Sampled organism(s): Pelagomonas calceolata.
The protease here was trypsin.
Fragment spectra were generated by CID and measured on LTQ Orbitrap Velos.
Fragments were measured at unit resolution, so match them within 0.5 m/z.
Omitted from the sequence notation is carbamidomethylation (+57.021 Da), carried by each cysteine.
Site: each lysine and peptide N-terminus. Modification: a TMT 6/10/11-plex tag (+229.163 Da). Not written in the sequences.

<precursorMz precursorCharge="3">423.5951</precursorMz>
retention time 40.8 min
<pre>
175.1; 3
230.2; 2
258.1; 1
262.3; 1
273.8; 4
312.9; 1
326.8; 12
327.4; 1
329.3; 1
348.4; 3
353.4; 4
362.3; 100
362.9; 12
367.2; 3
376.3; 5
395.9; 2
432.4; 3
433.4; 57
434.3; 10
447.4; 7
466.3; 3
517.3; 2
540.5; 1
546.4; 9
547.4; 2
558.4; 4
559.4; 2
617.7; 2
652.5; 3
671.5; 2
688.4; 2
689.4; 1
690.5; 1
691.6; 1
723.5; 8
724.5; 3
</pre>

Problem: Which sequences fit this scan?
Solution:
1. HVQELGK (prob. 0.95)

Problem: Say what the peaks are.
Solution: 273.8 (y3^2+) | 353.4 (b4-H2O^2+) | 362.3 (b4^2+) | 367.2 (b1) | 376.3 (y1) | 433.4 (y2) | 434.3 (y2 isotope) | 447.4 (b6^2+) | 466.3 (b2) | 546.4 (y3) | 547.4 (y3 isotope) | 723.5 (b4) | 724.5 (b4 isotope)

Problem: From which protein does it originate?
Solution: RNA polymerase sigma-70 domain-containing protein (PECAL_3P19970, A0A8J2WY00), residues 248 to 254.